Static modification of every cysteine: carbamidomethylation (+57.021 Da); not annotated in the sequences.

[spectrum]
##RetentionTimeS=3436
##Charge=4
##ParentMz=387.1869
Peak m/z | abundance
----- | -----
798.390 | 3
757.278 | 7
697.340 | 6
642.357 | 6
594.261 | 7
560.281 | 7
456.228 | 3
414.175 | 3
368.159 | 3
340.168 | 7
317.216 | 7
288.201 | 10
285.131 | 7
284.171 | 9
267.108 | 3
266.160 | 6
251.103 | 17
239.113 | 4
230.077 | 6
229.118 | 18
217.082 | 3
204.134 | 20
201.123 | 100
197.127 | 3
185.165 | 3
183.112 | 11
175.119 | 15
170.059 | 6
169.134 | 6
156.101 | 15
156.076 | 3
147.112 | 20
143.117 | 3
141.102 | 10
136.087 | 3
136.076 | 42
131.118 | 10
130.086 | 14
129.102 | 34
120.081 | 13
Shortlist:
1. DILQDYTHEFHK, probability 99%
Mods: none
Molecular formula: C70H100N18O22
Theoretical neutral mass: 1544.7260 Da
Intensity explained: 62%
Cleavages seen: 6 of 11
Protein: Golgi SNAP receptor complex member 1 (Gosr1, O88630)
Location: 113-124
Species: Mus musculus
Measured neutral mass: 1544.718 Da
Order not shown by the fragments: D1-I2, L3-Y6, E9-F10
Fragment ions:
201.12  a2
136.08  imm Y
129.10  y1-18
147.11  y1
229.12  b2
130.09  y1-17
120.08  imm F
284.17  y2
594.26  y9-17^2
340.17  y5-18^2
560.28  y4
266.16  y2-18
697.34  y5
239.11  TH internal
414.18  HEF internal
798.39  y6
267.11  HE internal

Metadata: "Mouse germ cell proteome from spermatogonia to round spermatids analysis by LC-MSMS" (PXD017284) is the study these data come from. The biological material was derived from Mus musculus. Lysis in urea/thiourea/SDS buffer, DTT reduction, IAM alkylation, trypsin digestion; high-pH reversed-phase fractionation into five fractions; Ultimate 3000 nanoLC with Q Exactive HF data-dependent MS/MS. The sample: material: male germ cells; time: round spermatids; fraction: fraction 1. The proteins were cleaved with trypsin. Spectra were recorded on Q Exactive HF using HCD fragmentation.